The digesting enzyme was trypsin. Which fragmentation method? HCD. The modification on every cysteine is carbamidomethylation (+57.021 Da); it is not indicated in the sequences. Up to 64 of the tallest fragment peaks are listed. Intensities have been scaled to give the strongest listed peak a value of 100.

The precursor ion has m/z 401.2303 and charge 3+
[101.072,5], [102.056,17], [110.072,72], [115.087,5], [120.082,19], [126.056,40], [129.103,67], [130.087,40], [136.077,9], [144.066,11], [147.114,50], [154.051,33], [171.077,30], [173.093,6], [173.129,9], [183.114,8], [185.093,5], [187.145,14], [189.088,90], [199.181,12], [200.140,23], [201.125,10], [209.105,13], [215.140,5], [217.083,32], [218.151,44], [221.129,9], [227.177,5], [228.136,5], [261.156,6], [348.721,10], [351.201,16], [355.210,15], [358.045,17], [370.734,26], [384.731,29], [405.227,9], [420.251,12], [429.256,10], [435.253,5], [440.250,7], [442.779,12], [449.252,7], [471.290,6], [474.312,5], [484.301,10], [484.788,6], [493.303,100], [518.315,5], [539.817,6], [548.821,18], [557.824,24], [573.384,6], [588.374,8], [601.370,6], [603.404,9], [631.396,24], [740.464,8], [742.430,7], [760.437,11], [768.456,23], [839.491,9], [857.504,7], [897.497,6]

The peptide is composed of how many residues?
A total of 10 residues.

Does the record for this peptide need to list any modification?
Negative.

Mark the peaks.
{"imm. E": 102.056, "imm. H": 110.072, "imm. F": 120.082, "y1-H2O": 129.103, "y1-NH3": 130.087, "y1": 147.114, "a2": 189.088, "int. LL-CO": 199.181, "y2-H2O": 200.140, "y2-NH3": 201.125, "int. HA": 209.105, "b2": 217.083, "y2": 218.151, "int. LL": 227.177, "y3": 355.210, "int. TFR": 405.227, "y7²⁺": 442.779, "y8-H2O²⁺": 484.301, "y8-NH3²⁺": 484.788, "y8²⁺": 493.303, "y9-H2O²⁺": 548.821, "y9²⁺": 557.824}

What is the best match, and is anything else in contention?
SETFRLLHAK - 0.99

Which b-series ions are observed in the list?
b2.

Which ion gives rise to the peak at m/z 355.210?
The annotation at m/z 355.210 is y3, which stands for the last 3 residues (HAK), charge 1+.